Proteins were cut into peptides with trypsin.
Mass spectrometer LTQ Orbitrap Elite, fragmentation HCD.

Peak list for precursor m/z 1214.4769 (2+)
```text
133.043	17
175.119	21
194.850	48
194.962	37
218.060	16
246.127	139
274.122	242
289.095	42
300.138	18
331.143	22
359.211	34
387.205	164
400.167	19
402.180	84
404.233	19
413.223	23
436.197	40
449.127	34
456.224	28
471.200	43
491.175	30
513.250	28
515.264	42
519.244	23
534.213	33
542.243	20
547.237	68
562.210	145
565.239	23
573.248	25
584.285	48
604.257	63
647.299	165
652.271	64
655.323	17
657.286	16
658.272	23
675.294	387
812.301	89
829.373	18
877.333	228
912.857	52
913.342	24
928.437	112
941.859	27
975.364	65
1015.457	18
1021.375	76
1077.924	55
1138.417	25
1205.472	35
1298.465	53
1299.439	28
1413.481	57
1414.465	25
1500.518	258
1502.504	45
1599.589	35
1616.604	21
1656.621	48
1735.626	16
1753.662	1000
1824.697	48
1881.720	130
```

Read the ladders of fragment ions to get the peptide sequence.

Taking the precursor at m/z 1214.4769 with its charge of 2+, we get a neutral mass of 2426.939 Da.

Series: y; read from: C-terminus; start: water plus a proton (19.018):
y1 175.119: +156.101 = R
y3 436.197: +261.078 = maybe C(+57.02) + T, or M(+15.99) + N; order not shown
y4 565.239: +129.042 = E
y5 652.271: +87.032 = S
y6 812.301: +160.030 = C(+57.02)
y7 975.364: +163.063 = Y
y9 1298.465: +323.101 = maybe C(+57.02) + Y; order not shown
y10 1413.481: +115.016 = D
y11 1500.518: +87.037 = S
y12 1599.589: +99.071 = V
y13 1656.621: +57.032 = G
y14 1753.662: +97.041 = P
y15 1824.697: +71.035 = A
y16 1881.720: +57.023 = G
Delta mass, final y ion to intact peptide (MH+): 546.23 = a gap (residues unknown)

We read the b series from the N-terminus, starting from a proton (1.007):
b2 274.122: +273.115 = maybe C(+57.02) + L/I, or S + W; order not shown
b3 387.205: +113.083 = L/I
b4 547.237: +160.032 = C(+57.02)
b5 604.257: +57.020 = G
b6 675.294: +71.037 = A
b8 829.373: +154.079 = maybe G + P; order not shown
b9 928.437: +99.064 = V

These steps get as far as {273.115}LC[+57.0215]GAPGVSD{323.101}YC[+57.0215]SE{261.078}R, leaving the gaps open. Any L could be I.

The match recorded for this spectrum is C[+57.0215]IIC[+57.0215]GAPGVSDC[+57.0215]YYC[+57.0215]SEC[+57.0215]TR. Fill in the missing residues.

273.115 Da is C[+57.0215]I, whose residues add up to 273.115.
323.101 Da is C[+57.0215]Y, whose residues add up to 323.094.
261.078 Da is C[+57.0215]T, whose residues add up to 261.078.
The peptide's calculated mass is 2426.942 Da.

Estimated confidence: 0.99
Ions assigned: 133.043 a1, 175.119 y1, 218.060 int. C[+57.0215]G, 246.127 a2, 274.122 b2, 289.095 int. C[+57.0215]GA, 331.143 int. IC[+57.0215]G, 359.211 a3, 387.205 b3, 402.180 int. IC[+57.0215]GA, 436.197 y3, 519.244 a4, 547.237 b4, 565.239 y4, 604.257 b5, 647.299 a6, 652.271 y5, 657.286 b6-H2O, 675.294 b6, 812.301 y6, 829.373 b8, 877.333 y14++, 912.857 y15++, 928.437 b9, 975.364 y7, 1021.375 y17++, 1077.924 y18++, 1205.472 precursor-H2O++, 1298.465 y9, 1413.481 y10, 1500.518 y11, 1599.589 y12, 1656.621 y13, 1753.662 y14, 1824.697 y15, 1881.720 y16